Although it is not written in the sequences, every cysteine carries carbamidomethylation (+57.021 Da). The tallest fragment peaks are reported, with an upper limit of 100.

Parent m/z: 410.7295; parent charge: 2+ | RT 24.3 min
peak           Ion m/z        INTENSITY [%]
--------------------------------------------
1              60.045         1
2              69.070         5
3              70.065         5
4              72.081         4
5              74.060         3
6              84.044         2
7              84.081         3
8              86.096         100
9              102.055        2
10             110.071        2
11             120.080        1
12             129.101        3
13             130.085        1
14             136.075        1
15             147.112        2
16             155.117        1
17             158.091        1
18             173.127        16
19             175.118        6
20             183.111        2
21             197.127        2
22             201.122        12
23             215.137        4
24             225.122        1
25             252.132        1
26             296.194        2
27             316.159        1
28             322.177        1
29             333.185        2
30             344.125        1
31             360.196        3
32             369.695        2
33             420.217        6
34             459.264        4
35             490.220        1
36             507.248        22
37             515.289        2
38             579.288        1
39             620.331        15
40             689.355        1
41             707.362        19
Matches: {"ISISSGTR": "99%"}
Mods: none
Formula: C33H61N11O13
Monoisotopic mass: 819.4450 Da
Matched intensity: 79%
Bond coverage: 6 of 7
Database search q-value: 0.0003
Organism: Sparus aurata
Neutral mass: 819.444 Da
Order not shown by the fragments: G6-T7
What each peak is: y1 (175.118), y3 (333.185), y4 (420.217), y5 (507.248), y6 (620.331), y7 (707.362), b2 (201.122), y1-NH3 (158.091), y3-NH3 (316.159), y5-NH3 (490.220), y7-H2O (689.355), b2-H2O (183.111), b3-H2O (296.194), a2 (173.127), S immonium (60.045), T immonium (74.060), L/I immonium (86.096)

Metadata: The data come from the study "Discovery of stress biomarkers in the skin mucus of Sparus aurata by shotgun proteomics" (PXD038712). Species: Sparus aurata. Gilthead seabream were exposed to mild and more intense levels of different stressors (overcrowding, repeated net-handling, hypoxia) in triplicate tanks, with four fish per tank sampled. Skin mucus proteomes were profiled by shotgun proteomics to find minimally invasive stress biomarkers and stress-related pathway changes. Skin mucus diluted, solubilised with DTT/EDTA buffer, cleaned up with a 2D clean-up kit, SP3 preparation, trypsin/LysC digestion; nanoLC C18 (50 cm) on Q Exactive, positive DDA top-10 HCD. The peptides result from digestion with trypsin. Instrument used: Q Exactive.